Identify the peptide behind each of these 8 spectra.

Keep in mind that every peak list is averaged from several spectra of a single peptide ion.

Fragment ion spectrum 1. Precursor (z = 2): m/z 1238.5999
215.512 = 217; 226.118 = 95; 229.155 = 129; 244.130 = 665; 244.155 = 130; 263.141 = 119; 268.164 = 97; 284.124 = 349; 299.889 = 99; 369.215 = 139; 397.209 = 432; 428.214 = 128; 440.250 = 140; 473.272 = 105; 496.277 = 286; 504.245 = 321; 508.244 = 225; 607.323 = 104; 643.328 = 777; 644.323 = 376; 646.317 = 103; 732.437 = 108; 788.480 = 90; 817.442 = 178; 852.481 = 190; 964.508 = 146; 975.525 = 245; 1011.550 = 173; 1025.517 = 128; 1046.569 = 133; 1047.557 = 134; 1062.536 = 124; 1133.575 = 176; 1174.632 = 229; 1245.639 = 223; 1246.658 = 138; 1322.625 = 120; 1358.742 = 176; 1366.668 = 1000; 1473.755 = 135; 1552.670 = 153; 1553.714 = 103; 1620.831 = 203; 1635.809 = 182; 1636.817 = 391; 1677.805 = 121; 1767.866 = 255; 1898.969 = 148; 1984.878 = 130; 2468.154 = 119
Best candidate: FTSNQMFFDLAQASASGGLNNKK - strong
Mods: none
Calculated mass: 2475.1853 Da
Peak assignments: 1767.866 y17; 975.525 y10; 1174.632 y12; 1245.639 y13; 1620.831 y16; 817.442 y8; 1358.742 y14; 1898.969 y18; 1246.658 y13 iso1; 1473.755 y15; 1047.557 y11 iso1; 1046.569 y11; 1062.536 y20-NH3++

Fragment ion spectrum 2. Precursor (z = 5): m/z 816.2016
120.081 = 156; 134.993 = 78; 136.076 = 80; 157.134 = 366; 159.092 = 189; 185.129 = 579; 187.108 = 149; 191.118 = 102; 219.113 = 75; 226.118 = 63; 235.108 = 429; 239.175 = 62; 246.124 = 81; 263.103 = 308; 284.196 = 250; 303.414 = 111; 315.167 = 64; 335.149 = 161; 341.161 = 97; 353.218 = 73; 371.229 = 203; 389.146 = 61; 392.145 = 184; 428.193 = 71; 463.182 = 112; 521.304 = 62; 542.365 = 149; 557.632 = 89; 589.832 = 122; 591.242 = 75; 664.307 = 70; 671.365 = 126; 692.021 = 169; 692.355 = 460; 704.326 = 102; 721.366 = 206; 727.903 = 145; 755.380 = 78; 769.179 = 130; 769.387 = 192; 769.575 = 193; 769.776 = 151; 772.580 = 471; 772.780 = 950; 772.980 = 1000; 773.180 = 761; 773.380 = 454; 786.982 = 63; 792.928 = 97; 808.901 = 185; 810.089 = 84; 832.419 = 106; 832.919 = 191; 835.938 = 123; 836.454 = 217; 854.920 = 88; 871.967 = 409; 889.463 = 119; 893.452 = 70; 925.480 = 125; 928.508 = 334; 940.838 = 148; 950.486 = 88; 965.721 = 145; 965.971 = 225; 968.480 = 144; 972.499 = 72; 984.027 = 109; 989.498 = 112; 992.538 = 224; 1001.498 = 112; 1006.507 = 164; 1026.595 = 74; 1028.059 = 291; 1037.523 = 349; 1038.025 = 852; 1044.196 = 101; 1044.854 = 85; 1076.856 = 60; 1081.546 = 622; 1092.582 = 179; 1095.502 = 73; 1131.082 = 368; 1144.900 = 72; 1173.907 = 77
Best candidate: FAPGWSWDINGNVIRSEFTNDSELYHGNRVPFVPR - strong
Mods: none
Calculated mass: 4075.9718 Da
Peak assignments: 772.980 y33^5 iso2; 772.780 y33^5 iso1; 773.180 y33^5 iso3; 772.580 y33^5; 836.454 y14++ iso1; 159.092 imm. W; 1006.507 y26+++; 120.081 imm. F; 727.903 y12++; 968.480 y25+++; 671.365 y11++; 835.938 y14++; 589.832 y10++; 191.118 a2; 1044.196 y27+++; 557.632 y14+++; 950.486 y16++; 136.076 imm. Y; 219.113 b2; 893.452 y15++; 521.304 y9++

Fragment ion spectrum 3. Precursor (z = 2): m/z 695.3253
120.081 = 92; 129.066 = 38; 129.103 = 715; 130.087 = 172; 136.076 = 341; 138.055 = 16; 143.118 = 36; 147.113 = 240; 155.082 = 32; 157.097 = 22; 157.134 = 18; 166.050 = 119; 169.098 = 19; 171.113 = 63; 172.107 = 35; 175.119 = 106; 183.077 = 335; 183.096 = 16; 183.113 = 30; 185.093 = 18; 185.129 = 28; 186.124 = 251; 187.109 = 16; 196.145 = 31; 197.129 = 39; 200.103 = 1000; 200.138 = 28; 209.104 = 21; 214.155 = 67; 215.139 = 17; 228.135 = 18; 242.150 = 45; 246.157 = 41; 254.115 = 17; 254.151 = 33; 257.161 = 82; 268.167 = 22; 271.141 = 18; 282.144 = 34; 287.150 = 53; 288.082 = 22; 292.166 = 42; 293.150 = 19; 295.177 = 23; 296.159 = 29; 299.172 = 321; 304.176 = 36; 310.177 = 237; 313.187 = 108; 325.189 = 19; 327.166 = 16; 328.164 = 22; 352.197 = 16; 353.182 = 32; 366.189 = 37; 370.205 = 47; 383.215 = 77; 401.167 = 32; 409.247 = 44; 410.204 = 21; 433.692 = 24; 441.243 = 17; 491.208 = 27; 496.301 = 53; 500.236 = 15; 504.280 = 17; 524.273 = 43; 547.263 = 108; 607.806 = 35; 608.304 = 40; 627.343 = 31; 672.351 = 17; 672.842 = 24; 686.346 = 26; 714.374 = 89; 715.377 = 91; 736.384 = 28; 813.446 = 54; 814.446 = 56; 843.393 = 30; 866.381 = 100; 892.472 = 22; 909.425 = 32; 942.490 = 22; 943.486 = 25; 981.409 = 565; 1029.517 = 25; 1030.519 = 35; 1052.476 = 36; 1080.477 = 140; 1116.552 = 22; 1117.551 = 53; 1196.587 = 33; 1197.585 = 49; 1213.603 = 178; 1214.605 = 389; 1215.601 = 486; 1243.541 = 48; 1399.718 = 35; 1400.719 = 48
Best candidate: FRQDFGDDVYK - very strong
Mods: none
Calculated mass: 1388.6361 Da
Peak assignments: 129.103 y1-H2O; 981.409 b8; 136.076 imm. Y; 147.113 y1; 310.177 y2; 130.087 y1-NH3; 1080.477 b9; 547.263 b4; 866.381 b7; 120.081 imm. F; 287.150 b2-NH3; 1243.541 b10; 409.247 y3; 524.273 y4; 292.166 y2-H2O; 304.176 b2; 1052.476 a9; 843.393 y7; 491.208 b8++; 433.692 b7++; 288.082 internal GDD; 293.150 y2-NH3

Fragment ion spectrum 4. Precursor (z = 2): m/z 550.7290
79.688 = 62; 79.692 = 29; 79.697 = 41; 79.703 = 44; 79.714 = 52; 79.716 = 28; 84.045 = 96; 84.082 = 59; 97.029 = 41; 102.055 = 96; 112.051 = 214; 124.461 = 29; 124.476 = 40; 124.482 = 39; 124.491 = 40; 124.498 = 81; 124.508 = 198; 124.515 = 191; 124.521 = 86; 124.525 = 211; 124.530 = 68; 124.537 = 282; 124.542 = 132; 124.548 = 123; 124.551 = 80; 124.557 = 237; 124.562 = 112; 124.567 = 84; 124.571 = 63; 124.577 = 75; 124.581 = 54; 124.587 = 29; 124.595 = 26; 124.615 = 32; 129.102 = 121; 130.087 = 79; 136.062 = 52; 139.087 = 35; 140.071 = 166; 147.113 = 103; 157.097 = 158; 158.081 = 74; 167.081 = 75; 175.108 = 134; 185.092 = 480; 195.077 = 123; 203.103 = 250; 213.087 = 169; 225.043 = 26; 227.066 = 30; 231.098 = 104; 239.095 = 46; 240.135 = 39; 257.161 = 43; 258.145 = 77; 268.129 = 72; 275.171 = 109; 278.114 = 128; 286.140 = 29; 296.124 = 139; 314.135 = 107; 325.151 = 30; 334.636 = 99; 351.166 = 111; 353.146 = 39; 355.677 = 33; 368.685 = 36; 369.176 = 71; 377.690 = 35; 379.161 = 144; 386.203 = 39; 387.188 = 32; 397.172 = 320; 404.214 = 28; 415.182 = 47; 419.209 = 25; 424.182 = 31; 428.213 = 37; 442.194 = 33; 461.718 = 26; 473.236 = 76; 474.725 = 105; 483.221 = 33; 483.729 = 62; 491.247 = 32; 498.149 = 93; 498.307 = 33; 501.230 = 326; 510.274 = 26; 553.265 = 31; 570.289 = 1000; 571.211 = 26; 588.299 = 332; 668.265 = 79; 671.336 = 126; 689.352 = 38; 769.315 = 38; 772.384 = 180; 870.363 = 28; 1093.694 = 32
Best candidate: ETTTPS[+79.9663]EQK - strong; or ETTT[+79.9663]PSEQK - very weak
The peaks do not settle the modification site.
Mods: phosphorylation on S6
Calculated mass: 1099.4435 Da
Peak assignments (top candidate): 570.289 y5-H3PO4; 203.103 a2; 772.384 y7-H3PO4; 213.087 b2-H2O; 671.336 y6-H3PO4; 129.102 y1-H2O; 275.171 y2; 314.135 b3-H2O; 231.098 b2; 147.113 y1; 334.636 y5++; 84.045 imm. E-H2O; 102.055 a1; 668.265 y5; 130.087 y1-NH3; 258.145 y2-NH3; 473.236 y4-H3PO4; 84.082 imm. K-NH3; 415.182 b4-H2O; 257.161 y2-H2O; 386.203 y3-H2O; 769.315 y6; 387.188 y3-NH3; 870.363 y7; 404.214 y3; 571.211 y4

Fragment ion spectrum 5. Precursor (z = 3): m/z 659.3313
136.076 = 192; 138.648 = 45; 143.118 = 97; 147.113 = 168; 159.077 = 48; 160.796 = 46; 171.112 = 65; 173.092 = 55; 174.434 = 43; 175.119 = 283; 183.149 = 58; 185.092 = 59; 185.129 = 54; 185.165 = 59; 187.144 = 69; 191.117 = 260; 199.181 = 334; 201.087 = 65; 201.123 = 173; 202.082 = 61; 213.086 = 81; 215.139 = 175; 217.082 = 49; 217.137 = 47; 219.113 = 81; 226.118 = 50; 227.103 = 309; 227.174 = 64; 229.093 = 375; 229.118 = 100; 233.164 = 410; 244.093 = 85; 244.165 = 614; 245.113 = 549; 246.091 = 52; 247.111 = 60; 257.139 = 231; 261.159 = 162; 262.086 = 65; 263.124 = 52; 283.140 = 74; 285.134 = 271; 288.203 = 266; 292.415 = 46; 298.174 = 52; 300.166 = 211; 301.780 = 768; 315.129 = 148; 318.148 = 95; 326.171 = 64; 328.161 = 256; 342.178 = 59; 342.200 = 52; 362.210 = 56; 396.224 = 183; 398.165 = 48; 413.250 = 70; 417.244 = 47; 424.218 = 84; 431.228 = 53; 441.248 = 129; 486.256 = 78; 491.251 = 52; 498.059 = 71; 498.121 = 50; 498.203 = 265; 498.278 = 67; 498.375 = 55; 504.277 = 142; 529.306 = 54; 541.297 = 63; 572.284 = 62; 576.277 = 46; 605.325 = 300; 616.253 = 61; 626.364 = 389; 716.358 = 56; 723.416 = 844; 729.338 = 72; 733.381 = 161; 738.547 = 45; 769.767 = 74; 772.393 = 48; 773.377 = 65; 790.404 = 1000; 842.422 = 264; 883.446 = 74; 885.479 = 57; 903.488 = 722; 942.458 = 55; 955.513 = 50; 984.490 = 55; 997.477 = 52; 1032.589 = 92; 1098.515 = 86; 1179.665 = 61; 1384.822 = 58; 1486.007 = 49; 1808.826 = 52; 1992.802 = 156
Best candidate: FIETLESATTC[+57.0215]PPGLPSR - very strong
Mods: carbamidomethylation on C11
Calculated mass: 1974.9721 Da
Peak assignments: 723.416 y7; 233.164 a2; 626.364 y6; 175.119 y1; 261.159 b2; 733.381 b6; 883.446 y8; 342.178 y3-NH3; 362.210 y7++; 984.490 y9; 529.306 y5; 491.251 b4
Likely also present: GGNVLMNSNSVLGQTSEIR, charge 3, m/z 659.33; its peaks: 229.093 b3; 288.203 y2; 328.161 b4; 417.244 y3; 441.248 b5; 504.277 y4; 572.284 b6; 605.325 y5; 790.404 y7; 903.488 y8

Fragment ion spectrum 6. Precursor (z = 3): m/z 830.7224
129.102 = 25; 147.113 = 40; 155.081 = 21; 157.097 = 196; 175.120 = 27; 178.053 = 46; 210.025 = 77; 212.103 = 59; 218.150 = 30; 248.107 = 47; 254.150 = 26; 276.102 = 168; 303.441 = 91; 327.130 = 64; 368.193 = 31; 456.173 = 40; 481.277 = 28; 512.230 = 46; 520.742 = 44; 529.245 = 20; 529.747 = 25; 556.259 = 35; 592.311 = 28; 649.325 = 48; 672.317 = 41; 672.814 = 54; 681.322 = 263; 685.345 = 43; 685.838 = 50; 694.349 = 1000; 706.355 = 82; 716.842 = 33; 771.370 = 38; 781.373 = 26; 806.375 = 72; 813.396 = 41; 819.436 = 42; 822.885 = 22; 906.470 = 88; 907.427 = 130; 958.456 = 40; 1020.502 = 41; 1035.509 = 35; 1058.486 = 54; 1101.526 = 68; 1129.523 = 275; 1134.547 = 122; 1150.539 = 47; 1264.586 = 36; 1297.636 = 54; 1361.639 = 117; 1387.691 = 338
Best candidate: GDLRQSNGETAPNDESINNM[+15.9949]LAK - very strong
Mods: oxidation on M20
Calculated mass: 2489.1452 Da
Peak assignments: 1129.523 b11; 681.322 y12++; 1361.639 y12; 906.470 y8; 706.355 y6; 1101.526 a11; 327.130 internal PND; 1058.486 b10; 1297.636 y12-CH4SO; 672.814 y12-NH3++; 649.325 y12-CH4SO++; 1150.539 y10; 520.742 b10-H2O++; 819.436 y7; 672.317 y12-H2O++; 147.113 y1; 456.173 internal PNDE; 771.370 b7; 1264.586 y11; 1035.509 y9; 556.259 b11-H2O++; 716.842 y13++; 218.150 y2; 592.311 y5; 129.102 y1-H2O; 529.747 b10++; 822.885 y15-H2O++

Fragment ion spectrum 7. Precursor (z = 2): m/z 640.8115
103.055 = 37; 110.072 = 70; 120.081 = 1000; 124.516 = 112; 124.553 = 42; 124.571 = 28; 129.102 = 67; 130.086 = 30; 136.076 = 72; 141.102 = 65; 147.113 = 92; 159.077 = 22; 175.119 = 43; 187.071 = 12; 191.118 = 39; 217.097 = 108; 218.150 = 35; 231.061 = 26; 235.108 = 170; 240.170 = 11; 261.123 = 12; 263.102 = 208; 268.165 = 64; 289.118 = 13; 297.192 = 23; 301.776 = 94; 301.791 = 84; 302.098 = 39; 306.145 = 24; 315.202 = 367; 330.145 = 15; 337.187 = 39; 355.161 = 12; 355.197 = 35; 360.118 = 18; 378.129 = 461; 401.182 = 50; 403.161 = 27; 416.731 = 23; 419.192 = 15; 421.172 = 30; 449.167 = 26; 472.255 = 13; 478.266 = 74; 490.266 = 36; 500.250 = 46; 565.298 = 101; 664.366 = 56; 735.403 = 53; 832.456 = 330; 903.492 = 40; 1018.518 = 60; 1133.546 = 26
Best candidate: FDDAPAVSYPAK - very strong
Mods: none
Calculated mass: 1279.6085 Da
Peak assignments: 120.081 imm. F; 378.129 b3; 315.202 y3; 832.456 y8; 263.102 b2; 235.108 a2; 565.298 y5; 147.113 y1; 478.266 y4; 136.076 imm. Y; 129.102 y1-H2O; 268.165 internal PAV; 1018.518 y10; 664.366 y6; 735.403 y7; 903.492 y9; 302.098 internal DDA; 355.197 internal PAVS; 218.150 y2; 421.172 a4; 130.086 y1-NH3; 231.061 internal DD; 1133.546 y11; 449.167 b4; 416.731 y8++; 297.192 y3-H2O; 159.077 internal DA-CO; 360.118 b3-H2O; 419.192 internal SYPA; 187.071 internal DA; 261.123 internal YP; 355.161 internal DAPA

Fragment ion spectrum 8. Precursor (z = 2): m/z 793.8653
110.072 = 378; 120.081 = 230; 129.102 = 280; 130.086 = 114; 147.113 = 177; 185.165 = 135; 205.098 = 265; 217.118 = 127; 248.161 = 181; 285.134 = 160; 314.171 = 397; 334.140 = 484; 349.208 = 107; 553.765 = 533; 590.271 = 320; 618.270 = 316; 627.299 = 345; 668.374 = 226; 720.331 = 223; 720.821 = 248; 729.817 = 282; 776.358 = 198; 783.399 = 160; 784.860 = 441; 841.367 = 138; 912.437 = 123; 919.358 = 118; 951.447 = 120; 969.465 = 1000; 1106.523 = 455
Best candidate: FGEFHGEDRYTTK - very strong
Mods: none
Calculated mass: 1585.7161 Da
Peak assignments: 969.465 y8; 553.765 y9++; 334.140 b3; 1106.523 y9; 784.860 prec-H2O++; 110.072 imm. H; 627.299 y10++; 590.271 a5; 618.270 b5; 129.102 y1-H2O; 205.098 b2; 720.821 y12++ iso1; 120.081 imm. F; 668.374 y5; 720.331 y12++; 248.161 y2; 147.113 y1; 783.399 y6; 285.134 internal FH; 912.437 y7; 951.447 y8-H2O; 919.358 b8; 130.086 y1-NH3; 349.208 y3

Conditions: The origin of the sample is Escherichia coli. Note that fragmentation was by HCD.